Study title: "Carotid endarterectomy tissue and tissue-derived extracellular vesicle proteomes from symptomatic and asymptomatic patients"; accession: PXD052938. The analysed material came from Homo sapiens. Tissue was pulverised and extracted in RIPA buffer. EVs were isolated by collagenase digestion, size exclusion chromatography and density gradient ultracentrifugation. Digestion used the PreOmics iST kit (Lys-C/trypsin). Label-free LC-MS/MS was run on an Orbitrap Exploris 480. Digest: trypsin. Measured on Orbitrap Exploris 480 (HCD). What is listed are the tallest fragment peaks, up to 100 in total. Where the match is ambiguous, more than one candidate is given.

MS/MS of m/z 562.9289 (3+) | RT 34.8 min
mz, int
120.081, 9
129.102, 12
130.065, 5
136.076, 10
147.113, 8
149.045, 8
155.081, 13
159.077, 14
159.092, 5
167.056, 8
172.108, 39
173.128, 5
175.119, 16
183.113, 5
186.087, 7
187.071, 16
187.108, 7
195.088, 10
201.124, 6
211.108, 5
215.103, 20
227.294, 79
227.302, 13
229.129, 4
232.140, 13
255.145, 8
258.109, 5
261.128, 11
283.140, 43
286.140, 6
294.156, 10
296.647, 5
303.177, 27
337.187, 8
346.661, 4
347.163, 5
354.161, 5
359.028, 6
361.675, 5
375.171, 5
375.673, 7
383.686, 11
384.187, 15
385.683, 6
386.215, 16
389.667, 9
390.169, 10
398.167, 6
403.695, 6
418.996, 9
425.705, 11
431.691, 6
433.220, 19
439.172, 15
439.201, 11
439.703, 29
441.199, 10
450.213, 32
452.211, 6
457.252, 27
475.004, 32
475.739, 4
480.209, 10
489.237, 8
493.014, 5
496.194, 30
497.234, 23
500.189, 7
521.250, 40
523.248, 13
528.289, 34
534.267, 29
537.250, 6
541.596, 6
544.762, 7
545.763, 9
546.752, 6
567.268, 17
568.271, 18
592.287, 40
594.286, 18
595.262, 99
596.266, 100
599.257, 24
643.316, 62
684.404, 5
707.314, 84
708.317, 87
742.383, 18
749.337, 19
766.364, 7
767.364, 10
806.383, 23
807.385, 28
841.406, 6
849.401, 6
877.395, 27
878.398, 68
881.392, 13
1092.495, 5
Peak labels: nothing assigned
Peptide: no reliable match
Precursor neutral mass: 1685.765 Da